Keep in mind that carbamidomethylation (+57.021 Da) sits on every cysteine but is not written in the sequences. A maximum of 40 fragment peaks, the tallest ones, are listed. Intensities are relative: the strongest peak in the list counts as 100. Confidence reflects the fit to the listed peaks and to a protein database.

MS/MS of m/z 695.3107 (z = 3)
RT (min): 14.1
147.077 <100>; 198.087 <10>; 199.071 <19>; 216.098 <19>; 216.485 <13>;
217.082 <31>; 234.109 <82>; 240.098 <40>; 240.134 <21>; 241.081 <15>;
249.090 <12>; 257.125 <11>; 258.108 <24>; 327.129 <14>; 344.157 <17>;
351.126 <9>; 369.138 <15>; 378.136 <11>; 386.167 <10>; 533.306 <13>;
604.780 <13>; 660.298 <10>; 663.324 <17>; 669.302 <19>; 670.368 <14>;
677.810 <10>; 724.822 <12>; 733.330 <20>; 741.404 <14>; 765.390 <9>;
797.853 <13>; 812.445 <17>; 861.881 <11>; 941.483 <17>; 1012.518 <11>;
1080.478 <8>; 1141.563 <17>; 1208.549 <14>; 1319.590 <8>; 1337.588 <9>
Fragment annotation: 147.077 is y1; 234.109 is y2; 765.390 is b6; 1208.549 is b10; 604.780 is b10^2; 1337.588 is b11; 669.302 is b11^2; 733.330 is b12^2; 797.853 is b13^2; 861.881 is b14^2; 216.098 is y2-H2O; 217.082 is y2-NH3; 344.157 is y3-H2O; 240.134 is b2-H2O; 1319.590 is b11-H2O; 660.298 is b11-H2O^2; 724.822 is b12-NH3^2; 240.098 is int QE-H2O; 257.125 is int QQ; 258.108 is int QE; 386.167 is int QEQ
ID: EKLQEHEEGQEQEQQSQ 99%
Modifications: none; Error: +0.6 ppm; Bond coverage: 8 of 16; Source protein: 1-acylglycerol-3-phosphate O-acyltransferase (EmuJ_000234000, A0A087W1R3); Location: 275-291; Species: Echinococcus multilocularis; Stretches of unproven order: E1-H6, E7-Q10
Likely also present: TM[Oxidation]EAEAAHGTVTR, 2+, precursor 695.33. Ions: 249.090 is b2; 378.136 is b3; 533.306 is y5; 741.404 is y7; 941.483 is y9; 1012.518 is y10; 1141.563 is y11

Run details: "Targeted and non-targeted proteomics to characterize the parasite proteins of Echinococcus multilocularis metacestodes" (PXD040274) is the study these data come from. The specimen is from Echinococcus multilocularis. Recorded for this sample: material: metacestode vesicle tissue; method: nanoLC C18, Q Exactive, data-dependent label-free. The proteins were cleaved with trypsin. Fragmentation by HCD.